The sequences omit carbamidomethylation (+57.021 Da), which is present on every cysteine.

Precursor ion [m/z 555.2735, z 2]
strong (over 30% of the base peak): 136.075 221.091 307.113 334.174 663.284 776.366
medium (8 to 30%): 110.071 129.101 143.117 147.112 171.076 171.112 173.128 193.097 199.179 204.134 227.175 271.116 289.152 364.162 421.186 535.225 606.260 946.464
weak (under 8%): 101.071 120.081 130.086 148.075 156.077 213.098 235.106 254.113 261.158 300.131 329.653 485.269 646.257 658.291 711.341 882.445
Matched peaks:
129.101: y1-H2O
130.086: y1-NH3
136.075: immonium Y
143.117: int GL-CO
147.112: y1
171.112: int GL
193.097: a2
199.179: int LL-CO
204.134: y2
221.091: b2
227.175: int LL
300.131: int GANG
334.174: b3
364.162: y3
421.186: y4
535.225: y5
606.260: y6
646.257: y7-NH3
663.284: y7
776.366: y8
946.464: y10
Candidates: {"YGLLGANGCGK": "firm"}
Chemical formula: C47H76N14O15S; Cleavages seen: 10 of 10; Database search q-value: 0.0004

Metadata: Derived from Saccharomycopsis capsularis. Sample conditions: strain: NRRL Y-17639; genotype: tRNA-Leu(CAG) deletion; material: cells; treatment: sporulation condition; medium: YM agar; time: 24 days at 25 °C. Protease: trypsin. Measured on Q Exactive. Peaks come from MaxQuant's processed lists, in which most multiply charged fragments are given as 1+.